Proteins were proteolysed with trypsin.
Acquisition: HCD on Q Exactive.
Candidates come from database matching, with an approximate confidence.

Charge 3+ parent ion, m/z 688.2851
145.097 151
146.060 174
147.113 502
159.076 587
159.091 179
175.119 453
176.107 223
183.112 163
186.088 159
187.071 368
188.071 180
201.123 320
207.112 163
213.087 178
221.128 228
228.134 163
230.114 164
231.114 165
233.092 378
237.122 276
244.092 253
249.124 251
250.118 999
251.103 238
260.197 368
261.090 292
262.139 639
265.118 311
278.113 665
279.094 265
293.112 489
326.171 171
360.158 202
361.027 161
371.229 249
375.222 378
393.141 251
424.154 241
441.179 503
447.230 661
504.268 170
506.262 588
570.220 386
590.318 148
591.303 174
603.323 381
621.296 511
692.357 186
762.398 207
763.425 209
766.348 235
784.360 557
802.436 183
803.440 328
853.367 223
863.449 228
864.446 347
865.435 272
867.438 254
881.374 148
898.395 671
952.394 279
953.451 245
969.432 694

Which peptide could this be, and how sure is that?
NYYEMETYANYDMLDK, probability 99%

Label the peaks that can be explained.
147.113 y(1) | 186.088 int(AN) | 237.122 int(TY-CO) | 250.118 a(2) | 261.090 b(2)-NH3 | 262.139 y(2) | 265.118 int(TY) | 278.113 b(2) | 293.112 int(YE) | 360.158 int(DML) | 375.222 y(3) | 393.141 int(NYD) | 424.154 b(3)-NH3 | 441.179 b(3) | 506.262 y(4) | 570.220 b(4) | 621.296 y(5) | 766.348 y(6)-H2O | 784.360 y(6) | 881.374 y(7)-NH3 | 898.395 y(7) | 952.394 y(8)-NH3 | 969.432 y(8)

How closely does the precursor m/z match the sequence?
By calculation the m/z is 688.2851, which means an error of -0.1 ppm.

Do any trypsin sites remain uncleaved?
Zero.

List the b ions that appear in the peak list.
b2, b3 and b4.